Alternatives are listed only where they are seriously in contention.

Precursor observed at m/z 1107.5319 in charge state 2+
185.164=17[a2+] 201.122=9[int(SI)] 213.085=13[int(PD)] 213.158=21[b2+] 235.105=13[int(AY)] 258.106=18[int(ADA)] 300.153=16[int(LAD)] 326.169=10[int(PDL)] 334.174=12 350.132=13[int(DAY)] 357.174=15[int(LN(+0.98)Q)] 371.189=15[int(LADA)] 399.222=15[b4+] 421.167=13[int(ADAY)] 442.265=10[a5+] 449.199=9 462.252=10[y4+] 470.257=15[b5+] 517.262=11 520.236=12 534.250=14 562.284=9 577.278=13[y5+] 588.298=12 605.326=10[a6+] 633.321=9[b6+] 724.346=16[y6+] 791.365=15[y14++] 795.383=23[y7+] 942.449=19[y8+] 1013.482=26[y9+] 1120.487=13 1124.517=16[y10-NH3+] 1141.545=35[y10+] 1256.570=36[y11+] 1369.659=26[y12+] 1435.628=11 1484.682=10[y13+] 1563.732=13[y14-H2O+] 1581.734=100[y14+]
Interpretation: VLADAYPDLN(+0.98)QAFAFDSIDK [95%]
Elemental formula: C101H148N22O34; Theoretical neutral mass: 2213.0528 Da; Precursor error: -1.6 ppm; Bond coverage: 14 of 19; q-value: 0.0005; Neutral mass: 2213.049 Da

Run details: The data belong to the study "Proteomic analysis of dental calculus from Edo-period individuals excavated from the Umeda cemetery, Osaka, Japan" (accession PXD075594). Recorded for this sample: organism: Homo sapiens; material: dental calculus (archaeological). Cleaved with trypsin. How were the spectra acquired? On Q Exactive Plus, using HCD.